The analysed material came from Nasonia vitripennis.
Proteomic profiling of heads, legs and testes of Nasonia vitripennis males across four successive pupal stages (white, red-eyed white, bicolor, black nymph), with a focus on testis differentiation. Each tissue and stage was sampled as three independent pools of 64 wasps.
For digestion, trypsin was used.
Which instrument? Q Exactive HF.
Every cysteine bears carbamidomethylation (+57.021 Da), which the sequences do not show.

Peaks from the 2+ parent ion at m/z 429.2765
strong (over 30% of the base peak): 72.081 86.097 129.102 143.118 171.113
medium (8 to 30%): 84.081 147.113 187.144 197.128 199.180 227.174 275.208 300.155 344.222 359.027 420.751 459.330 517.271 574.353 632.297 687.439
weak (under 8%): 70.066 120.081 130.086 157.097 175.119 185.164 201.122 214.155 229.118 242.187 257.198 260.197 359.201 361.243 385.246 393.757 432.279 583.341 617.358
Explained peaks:
72.081  V immonium
84.081  K-17 immonium
86.097  L/I immonium
129.102  y1-18
130.086  y1-17
143.118  a2
147.113  y1
171.113  b2
201.122  int(ID-28)
229.118  int(ID)
242.187  int(IK)
257.198  y2-18
275.208  y2
300.155  int(IDA)
344.222  y6^2+
385.246  y7-17^2+
393.757  y7^2+
459.330  y4
574.353  y5
583.341  b6
687.439  y6
Best hit: AVIDAIKK [99%]
Bonds covered: 6 of 7; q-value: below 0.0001; Protein match: Large ribosomal subunit protein eL6 (A0A7M7QWL5); Residues: 238-245; Taxon: Nasonia vitripennis